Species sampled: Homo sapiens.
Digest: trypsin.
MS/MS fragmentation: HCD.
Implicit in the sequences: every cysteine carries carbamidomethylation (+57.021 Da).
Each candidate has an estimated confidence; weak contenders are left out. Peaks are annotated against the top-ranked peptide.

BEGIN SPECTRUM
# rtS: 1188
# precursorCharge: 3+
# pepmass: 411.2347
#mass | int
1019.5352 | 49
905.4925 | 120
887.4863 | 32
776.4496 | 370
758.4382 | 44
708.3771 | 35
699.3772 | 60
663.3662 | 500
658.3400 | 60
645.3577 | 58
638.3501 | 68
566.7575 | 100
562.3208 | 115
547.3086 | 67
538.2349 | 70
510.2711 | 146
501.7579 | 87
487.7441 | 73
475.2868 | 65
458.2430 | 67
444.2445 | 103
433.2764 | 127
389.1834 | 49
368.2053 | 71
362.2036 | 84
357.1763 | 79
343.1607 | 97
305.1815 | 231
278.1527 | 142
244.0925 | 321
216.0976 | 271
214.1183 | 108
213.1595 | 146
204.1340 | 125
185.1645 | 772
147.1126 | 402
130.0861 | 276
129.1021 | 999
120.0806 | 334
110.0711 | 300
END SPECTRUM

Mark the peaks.
y1 at 147.1126, y2 at 204.1340, y3 at 305.1815, y4 at 433.2764, y5 at 562.3208, y6 at 663.3662, y7 at 776.4496, y8 at 905.4925, y9 at 1019.5352, y9 2+ at 510.2711, b2 at 213.1595, y1-H2O at 129.1021, y1-NH3 at 130.0861, y6-H2O at 645.3577, y7-H2O at 758.4382, y8-H2O at 887.4863, y8-H2O 2+ at 444.2445, y9-NH3 2+ at 501.7579, a2 at 185.1645, internal VN at 214.1183, internal NE-CO at 216.0976, internal NE at 244.0925, internal VNE at 343.1607, internal NEL at 357.1763

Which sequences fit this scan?
LVNELTEKTGK
ID confidence: 99%